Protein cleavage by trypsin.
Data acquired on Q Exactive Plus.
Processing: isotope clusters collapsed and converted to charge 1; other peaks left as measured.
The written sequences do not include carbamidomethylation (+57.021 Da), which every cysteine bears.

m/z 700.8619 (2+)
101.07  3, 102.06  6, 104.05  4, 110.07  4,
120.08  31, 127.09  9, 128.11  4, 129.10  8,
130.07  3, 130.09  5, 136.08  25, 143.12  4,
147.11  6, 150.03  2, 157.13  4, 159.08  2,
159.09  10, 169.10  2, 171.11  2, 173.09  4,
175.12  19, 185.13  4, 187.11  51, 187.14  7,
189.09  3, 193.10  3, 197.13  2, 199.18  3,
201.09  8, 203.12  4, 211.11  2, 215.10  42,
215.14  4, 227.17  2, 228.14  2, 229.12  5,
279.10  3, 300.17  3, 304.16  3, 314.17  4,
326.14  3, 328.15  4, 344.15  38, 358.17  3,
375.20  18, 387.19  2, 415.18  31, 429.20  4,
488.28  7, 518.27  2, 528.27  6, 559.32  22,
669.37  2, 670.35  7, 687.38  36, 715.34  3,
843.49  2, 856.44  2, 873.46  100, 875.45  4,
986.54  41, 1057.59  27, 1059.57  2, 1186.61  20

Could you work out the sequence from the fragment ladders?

The 2+ precursor ion, m/z 700.8619, has neutral mass 1399.709 Da.

Reading the y ions from the C-terminus, with water plus a proton (19.018) as the start:
y1 175.12: +156.10 = R
y2 304.16: +129.04 = E
y3 375.20: +71.04 = A
y4 488.28: +113.08 = L/I
y5 559.32: +71.04 = A
y6 687.38: +128.06 = Q
y7 873.46: +186.08 = W
y8 986.54: +113.08 = L/I
y9 1057.59: +71.05 = A
y10 1186.61: +129.02 = E
From the last y ion to the whole peptide (MH+): 214.11 = a mass that would fit D + V

The b-ion series, read from the N-terminus, with a start of 1.007 (one proton):
b2 215.10: +214.09 = a mass that would fit D + V
b3 344.15: +129.05 = E
b4 415.18: +71.03 = A
b5 528.27: +113.09 = L/I

Putting the steps together: {214.09}EALWQALAER. This is not a full sequence. Read L as L or I.

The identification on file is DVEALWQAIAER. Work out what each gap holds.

214.09 Da is DV, whose residues add up to 214.095.
The whole peptide comes to 1399.710 Da, against 1399.709 measured.

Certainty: 99%
Matched peaks: y1 (175.12); y2 (304.16); y3 (375.20); y4 (488.28); y5 (559.32); y6 (687.38); y7 (873.46); y8 (986.54); y9 (1057.59); y10 (1186.61); b2 (215.10); b3 (344.15); b4 (415.18); b5 (528.27); y3-NH3 (358.17); y6-H2O (669.37); y6-NH3 (670.35); b3-H2O (326.14); a2 (187.11); a4 (387.19); internal AL-CO (157.13); internal EA-CO (173.09); internal AL (185.13); internal EA (201.09); internal VE-H2O (211.11); internal VE (229.12); internal LW (300.17); internal EAL (314.17); imm(Q) (101.07); imm(E) (102.06); imm(W) (159.09)